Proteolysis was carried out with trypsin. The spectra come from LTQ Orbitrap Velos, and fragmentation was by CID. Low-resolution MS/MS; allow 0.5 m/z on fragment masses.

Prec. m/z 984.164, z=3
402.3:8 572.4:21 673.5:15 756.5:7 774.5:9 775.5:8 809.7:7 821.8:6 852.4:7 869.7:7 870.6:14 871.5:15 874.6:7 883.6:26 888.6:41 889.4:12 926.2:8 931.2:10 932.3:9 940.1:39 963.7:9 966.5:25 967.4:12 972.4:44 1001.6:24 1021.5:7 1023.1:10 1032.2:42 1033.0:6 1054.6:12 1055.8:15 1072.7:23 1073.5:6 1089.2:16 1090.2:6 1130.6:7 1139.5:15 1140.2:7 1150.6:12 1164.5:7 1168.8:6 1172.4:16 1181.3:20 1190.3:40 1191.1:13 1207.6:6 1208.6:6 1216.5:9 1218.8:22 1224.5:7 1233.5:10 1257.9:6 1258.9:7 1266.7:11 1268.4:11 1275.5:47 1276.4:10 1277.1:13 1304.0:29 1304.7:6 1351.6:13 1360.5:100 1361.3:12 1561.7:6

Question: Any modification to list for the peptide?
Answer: No modifications to list.

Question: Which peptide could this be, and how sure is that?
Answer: EAVVSYEDKEGPQEGFLALNTTGLGLGR (confidence 99%)

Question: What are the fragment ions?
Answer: 1360.5 [b26^2+] | 1275.5 [b24^2+] | 1032.2 [b19^2+] | 888.6 [y9] | 1190.3 [b22^2+] | 940.1 [b17^2+] | 1304.0 [b25^2+] | 883.6 [b16^2+] | 966.5 [b18-18^2+] | 1001.6 [y10] | 1072.7 [y11] | 1218.8 [b23^2+] | 572.4 [y6] | 1181.3 [b22-18^2+] | 1089.2 [b20^2+] | 1139.5 [b21^2+] | 871.5 [y9-17] | 673.5 [y7] | 870.6 [y9-18] | 1277.1 [y24^2+] | 889.4 [y9 13C] | 1150.6 [b10] | 1054.6 [y11-18] | 1233.5 [y23^2+] | 1023.1 [b19-18^2+] | 931.2 [b17-18^2+] | 774.5 [y8] | 402.3 [y4] | 1130.6 [b21-18^2+] | 874.6 [b16-18^2+] | 1021.5 [b9] | 756.5 [y8-18] | 1168.8 [y12-17] | 1207.6 [b11] | 1561.7 [b14]

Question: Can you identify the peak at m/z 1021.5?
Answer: The peak at m/z 1021.5 is assigned to b9, which represents the first 9 residues (EAVVSYEDK), charge 1+.

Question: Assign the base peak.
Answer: Ion b26^2+ is the peak at m/z 1360.5: the first 26 residues (EAVVSYEDKEGPQEGFLALNTTGLGL), charge 2+.

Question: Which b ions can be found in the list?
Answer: b9, b10, b11, b14, b16, b17, b19, b20, b21, b22, b23, b24, b25 and b26.

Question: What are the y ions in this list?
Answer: y4, y6, y7, y8, y9, y10, y11, y23 and y24.